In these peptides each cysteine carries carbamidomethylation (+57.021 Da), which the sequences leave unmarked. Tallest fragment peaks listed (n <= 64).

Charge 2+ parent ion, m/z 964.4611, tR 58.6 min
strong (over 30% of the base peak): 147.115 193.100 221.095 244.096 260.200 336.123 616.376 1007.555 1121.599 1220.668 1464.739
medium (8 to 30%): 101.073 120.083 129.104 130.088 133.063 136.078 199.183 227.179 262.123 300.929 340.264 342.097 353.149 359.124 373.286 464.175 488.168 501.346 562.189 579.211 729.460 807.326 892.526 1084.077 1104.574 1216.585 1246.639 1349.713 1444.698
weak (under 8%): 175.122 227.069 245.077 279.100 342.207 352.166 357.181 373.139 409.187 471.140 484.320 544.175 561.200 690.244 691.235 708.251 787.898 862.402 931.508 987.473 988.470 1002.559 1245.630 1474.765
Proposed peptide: GYDQDEVNDYLDQIIK - 99%
Modifications: none; Formula: C84H126N20O32; Monoisotopic mass: 1926.8847 Da; Explained intensity: 77%; Bond coverage: 14 of 15; Precursor neutral mass: 1926.908 Da; Order taken from the database: G1-Y2
Peak assignments:
1121.599 → y9+
193.100 → a2+
1220.668 → y10+
244.096 → internal DQ
221.095 → b2+
616.376 → y5+
336.123 → b3+
1464.739 → y12+
147.115 → y1+
260.200 → y2+
1007.555 → y8+
892.526 → y7+
729.460 → y6+
501.346 → y4+
136.078 → immonium Y
359.124 → internal DQD
1349.713 → y11+
227.179 → internal II
373.286 → y3+
130.088 → y1-NH3+
488.168 → internal DQDE
579.211 → b5+
129.104 → y1-H2O+
807.326 → b7+
562.189 → b5-NH3+
101.073 → immonium Q
199.183 → internal II-CO
1104.574 → y9-NH3+
484.320 → y4-NH3+
561.200 → b5-H2O+
708.251 → b6+
357.181 → internal LDQ
690.244 → b6-H2O+
787.898 → y13-H2O++
373.139 → internal QDE
279.100 → internal YD
691.235 → b6-NH3+

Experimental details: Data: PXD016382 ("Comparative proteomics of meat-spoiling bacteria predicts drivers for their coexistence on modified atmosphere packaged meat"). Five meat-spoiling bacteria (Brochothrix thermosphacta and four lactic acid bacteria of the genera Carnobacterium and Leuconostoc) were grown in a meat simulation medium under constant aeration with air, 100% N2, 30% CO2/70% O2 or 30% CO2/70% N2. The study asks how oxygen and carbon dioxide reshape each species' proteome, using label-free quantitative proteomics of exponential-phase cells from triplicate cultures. Sample conditions: material: bacterial cells; medium: meat simulation medium; time: exponential growth phase. The digesting enzyme was trypsin. Peptides were fragmented with HCD and the spectra were recorded on Q Exactive HF-X.